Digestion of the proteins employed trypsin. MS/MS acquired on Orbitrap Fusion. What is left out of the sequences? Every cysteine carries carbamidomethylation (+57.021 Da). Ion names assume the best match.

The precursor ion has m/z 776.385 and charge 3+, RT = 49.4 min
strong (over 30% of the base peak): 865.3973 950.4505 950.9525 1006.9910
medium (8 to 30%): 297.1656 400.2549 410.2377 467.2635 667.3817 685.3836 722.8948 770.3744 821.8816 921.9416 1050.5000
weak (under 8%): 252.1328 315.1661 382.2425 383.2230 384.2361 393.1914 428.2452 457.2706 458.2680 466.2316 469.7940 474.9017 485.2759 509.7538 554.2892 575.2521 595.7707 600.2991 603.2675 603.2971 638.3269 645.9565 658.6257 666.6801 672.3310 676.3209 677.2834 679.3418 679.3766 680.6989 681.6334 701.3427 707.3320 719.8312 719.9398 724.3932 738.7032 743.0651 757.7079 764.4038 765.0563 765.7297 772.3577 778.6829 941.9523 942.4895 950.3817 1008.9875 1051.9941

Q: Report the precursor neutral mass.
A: Neutral mass = 3 × (m/z − 1.00728) = 2326.133 Da.

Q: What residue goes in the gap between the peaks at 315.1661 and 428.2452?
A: A gap of 113.0791 fits leucine or isoleucine (L/I), residue mass 113.0841.

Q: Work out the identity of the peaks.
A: [(679.3766, "y7"), (466.2316, "y9++ +HD"), (509.7538, "y10++ +S"), (676.3209, "y12++ +FW"), (719.8312, "y13++ +S"), (821.8816, "y15++ +GF"), (865.3973, "y16++ +S"), (921.9416, "y17++ +L"), (950.4505, "y18++ +G"), (1006.9910, "y19++ +L"), (1050.5000, "y20++ +S"), (315.1661, "b4"), (428.2452, "b5 +L"), (485.2759, "b6 +G"), (685.3836, "b8 +LS"), (941.9523, "y18-NH3++"), (410.2377, "b5-H2O"), (467.2635, "b6-H2O"), (667.3817, "b8-H2O"), (724.3932, "b9-H2O"), (400.2549, "a5"), (457.2706, "a6"), (770.3744, "p-H2O+++"), (950.9525, "y18++ iso1")]

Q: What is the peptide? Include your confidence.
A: GGLSLGLSGFSFWSHDVGGFATK
Posterior probability: 99%
Also possible: none close

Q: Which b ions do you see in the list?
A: b4, b5, b6 and b8.

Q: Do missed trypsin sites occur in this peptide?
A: Zero missed sites.

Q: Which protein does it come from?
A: Alpha-D-xyloside xylohydrolase (SAMN02927916_1097, A0ABY0LD85, Flavobacterium anhuiense), residues 555 to 577 (not unique: other genes encoding it, 2).

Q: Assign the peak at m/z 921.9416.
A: The signal at m/z 921.9416 corresponds to y17++, namely the last 17 residues (LSGFSFWSHDVGGFATK), charge 2+.